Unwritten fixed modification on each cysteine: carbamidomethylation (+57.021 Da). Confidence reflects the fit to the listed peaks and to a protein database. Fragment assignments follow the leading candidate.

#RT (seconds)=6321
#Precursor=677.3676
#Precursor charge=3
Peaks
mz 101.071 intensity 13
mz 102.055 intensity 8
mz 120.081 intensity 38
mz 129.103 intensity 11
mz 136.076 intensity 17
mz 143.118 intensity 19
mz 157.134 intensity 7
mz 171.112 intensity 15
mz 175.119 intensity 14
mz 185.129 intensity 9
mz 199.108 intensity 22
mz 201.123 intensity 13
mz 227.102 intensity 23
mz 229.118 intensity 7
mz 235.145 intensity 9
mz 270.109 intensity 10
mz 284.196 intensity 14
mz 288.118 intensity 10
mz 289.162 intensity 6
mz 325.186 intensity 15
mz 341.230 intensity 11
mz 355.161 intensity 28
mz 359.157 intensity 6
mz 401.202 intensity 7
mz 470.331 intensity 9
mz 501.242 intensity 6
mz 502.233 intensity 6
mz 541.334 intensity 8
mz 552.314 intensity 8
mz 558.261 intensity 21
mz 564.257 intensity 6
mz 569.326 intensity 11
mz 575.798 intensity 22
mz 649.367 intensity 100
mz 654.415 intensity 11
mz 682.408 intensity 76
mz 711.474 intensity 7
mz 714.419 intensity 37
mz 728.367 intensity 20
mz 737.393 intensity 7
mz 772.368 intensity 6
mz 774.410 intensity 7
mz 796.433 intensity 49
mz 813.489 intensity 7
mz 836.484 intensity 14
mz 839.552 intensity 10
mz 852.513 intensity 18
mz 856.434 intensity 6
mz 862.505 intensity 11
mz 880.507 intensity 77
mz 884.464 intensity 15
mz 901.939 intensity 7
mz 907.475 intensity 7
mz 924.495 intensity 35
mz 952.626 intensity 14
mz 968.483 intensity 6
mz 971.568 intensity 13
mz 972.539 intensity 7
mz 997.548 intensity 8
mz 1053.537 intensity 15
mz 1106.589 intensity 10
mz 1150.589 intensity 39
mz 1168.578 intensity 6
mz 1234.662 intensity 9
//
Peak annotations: 175.119 [y(1)]; 552.314 [y(4)]; 649.367 [y(5)]; 325.186 [y(5)(2+)]; 796.433 [y(6)]; 924.495 [y(7)]; 1053.537 [y(8)]; 1150.589 [y(9)]; 575.798 [y(9)(2+)]; 185.129 [b(2)]; 341.230 [b(3)]; 569.326 [b(5)]; 682.408 [b(6)]; 880.507 [b(8)]; 1234.662 [b(11)]; 907.475 [y(7)-NH3]; 157.134 [a(2)]; 654.415 [a(6)]; 852.513 [a(8)]; 199.108 [internal PT]; 227.102 [internal PE]; 355.161 [internal PEQ]; 502.233 [internal PEQF]; 101.071 [imm Q]; 102.055 [imm E]; 120.081 [imm F]; 136.076 [imm Y]
Rank 1: AIRPMLPTPEQFPYTLR, 99%
Modified residues: none; Chemical formula: C94H148N24O24S; Intensity explained: 63%; Neutral mass: 2029.081 Da
Further peaks fit a co-eluting peptide: AVLVSAVPPLM[Oxidation]LK (2+), giving 171.112 [b(2)]; 284.196 [b(3)]; 541.334 [b(6)]; 714.419 [y(6)]; 813.489 [y(7)]

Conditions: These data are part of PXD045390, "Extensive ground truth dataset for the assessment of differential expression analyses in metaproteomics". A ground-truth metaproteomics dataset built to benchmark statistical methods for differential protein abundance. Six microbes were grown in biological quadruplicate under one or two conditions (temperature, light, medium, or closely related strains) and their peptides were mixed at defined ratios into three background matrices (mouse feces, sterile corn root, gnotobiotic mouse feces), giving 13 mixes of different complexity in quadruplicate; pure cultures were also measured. Digested with trypsin. The peptide ions were fragmented by HCD; the mass spectrometer was Orbitrap Exploris 480.